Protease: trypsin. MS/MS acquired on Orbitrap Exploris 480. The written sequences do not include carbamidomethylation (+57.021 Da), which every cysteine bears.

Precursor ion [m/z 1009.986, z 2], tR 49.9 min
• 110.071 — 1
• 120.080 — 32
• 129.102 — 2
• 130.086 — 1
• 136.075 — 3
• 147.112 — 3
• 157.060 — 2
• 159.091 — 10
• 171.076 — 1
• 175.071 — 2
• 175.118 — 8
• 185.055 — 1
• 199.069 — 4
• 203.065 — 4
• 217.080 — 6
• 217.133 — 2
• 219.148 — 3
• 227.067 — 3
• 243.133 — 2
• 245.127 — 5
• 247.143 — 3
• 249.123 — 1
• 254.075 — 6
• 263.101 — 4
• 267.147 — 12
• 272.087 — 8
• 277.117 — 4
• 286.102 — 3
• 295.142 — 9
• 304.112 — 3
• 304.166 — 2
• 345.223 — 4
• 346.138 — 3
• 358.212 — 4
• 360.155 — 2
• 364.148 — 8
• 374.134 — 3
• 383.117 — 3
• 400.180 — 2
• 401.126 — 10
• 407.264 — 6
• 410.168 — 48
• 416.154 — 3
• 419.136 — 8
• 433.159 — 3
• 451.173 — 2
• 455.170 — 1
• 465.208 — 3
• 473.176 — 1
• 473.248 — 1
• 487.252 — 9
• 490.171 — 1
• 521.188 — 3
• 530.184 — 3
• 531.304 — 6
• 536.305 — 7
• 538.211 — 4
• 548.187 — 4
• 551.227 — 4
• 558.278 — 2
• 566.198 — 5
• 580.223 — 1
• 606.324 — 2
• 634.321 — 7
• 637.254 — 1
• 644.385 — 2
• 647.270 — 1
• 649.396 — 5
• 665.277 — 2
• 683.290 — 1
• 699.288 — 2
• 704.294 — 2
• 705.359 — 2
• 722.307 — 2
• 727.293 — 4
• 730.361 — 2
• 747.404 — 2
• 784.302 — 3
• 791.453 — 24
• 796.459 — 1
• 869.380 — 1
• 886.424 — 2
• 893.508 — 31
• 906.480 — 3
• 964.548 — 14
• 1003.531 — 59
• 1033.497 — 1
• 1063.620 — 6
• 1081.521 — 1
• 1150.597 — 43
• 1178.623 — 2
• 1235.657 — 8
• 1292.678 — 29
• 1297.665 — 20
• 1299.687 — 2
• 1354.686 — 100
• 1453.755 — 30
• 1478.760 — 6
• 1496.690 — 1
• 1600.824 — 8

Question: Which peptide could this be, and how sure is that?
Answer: DSSEFVGFFPDFIWAVR
Confidence: 0.99

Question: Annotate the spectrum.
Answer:
1354.69 y11
1003.53 y8
1150.60 y9
120.08 imm(F)
1453.76 y12
791.45 y6
1297.67 y10
267.15 internal FF-CO
401.13 b4-H2O
159.09 imm(W)
295.14 internal FF
364.15 internal SEF
175.12 y1
1600.82 y13
419.14 b4
272.09 b3-H2O
531.30 y4
217.08 internal SE
245.13 internal FP
277.12 internal EF
199.07 internal SE-H2O
203.07 b2
263.10 internal DF
345.22 y3
304.11 internal SSE
286.10 internal SSE-H2O
219.15 internal FV-CO
247.14 internal FV
346.14 internal SEF-H2O
906.48 y7
175.07 a2
644.39 y5
360.16 internal FPD
304.17 internal FVG
704.29 b7-H2O
665.28 b6
217.13 internal FP-CO
185.06 b2-H2O
647.27 b6-H2O
249.12 internal EF-CO